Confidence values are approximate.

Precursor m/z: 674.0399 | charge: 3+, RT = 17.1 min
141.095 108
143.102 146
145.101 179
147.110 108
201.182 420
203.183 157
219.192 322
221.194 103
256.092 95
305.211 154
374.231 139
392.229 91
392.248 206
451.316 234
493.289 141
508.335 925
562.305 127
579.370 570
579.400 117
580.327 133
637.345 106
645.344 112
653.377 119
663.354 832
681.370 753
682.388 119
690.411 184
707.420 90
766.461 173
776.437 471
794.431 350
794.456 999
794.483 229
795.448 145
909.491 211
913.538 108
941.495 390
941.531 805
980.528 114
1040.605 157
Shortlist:
- [iTRAQ8plex]-STSTLFVASDQAGK[iTRAQ8plex] | confident
Chemical formula: C74[13C]14H146N22[15N]2O29
Calculated monoisotopic mass: 2019.1098 Da
Share of listed intensity explained: 67%
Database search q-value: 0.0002
Neutral mass: 2019.098 Da
Residues the ladder does not order: S9-Q11
Ion assignments: {"451.316": "y1", "508.335": "y2", "579.370": "y3", "909.491": "y6", "980.528": "y7", "392.248": "b1", "493.289": "b2", "580.327": "b3", "681.370": "b4", "794.456": "b5", "941.531": "b6", "1040.605": "b7", "690.411": "y4-NH3", "562.305": "b3-H2O", "663.354": "b4-H2O", "776.437": "b5-H2O", "653.377": "a4", "766.461": "a5", "305.211": "cleaved tag"}

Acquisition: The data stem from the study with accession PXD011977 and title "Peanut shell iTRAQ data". The sample was prepared from Arachis hypogaea. Recorded for this sample: run type: fraction series; material: shell; extract: high-pH reversed-phase peptide fraction; itraq channels: mixed treatment conditions. Enzyme used for proteolysis: trypsin. Acquired on TripleTOF 5600.